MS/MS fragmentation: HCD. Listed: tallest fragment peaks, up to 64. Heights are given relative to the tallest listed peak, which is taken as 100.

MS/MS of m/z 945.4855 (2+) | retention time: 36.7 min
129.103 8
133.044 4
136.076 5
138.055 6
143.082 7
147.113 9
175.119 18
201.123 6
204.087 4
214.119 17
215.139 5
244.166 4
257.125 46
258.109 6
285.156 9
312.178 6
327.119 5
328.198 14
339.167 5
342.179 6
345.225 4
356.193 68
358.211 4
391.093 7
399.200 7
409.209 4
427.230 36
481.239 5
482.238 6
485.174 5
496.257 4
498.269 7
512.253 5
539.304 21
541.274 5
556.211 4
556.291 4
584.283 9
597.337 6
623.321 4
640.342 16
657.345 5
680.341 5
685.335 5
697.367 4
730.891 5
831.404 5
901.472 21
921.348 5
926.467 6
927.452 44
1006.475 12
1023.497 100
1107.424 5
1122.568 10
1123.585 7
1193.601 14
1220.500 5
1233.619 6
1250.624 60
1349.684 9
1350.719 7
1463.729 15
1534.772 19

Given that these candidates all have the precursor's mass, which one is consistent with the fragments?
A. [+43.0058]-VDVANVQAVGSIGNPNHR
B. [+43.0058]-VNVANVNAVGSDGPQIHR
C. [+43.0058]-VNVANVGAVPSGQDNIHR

[+43.0058]-VNVANVGAVPSGQDNIHR (C). Number of matched b and y ions: 4 for A, 12 for B and 18 for C.

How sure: 0.99
Peaks accounted for: 143.082 b1, 175.119 y1, 214.119 internal-NV, 257.125 b2, 285.156 internal-NVA, 312.178 y2, 328.198 a3, 339.167 b3-NH3, 342.179 internal-ANVG, 356.193 b3, 399.200 internal-NVAN, 427.230 b4, 512.253 y9++, 539.304 y4, 541.274 b5, 623.321 b6-NH3, 640.342 b6, 680.341 b7-NH3, 697.367 b7, 1006.475 y9-NH3, 1023.497 y9, 1122.568 y10, 1193.601 y11, 1250.624 y12, 1349.684 y13, 1463.729 y14, 1534.772 y15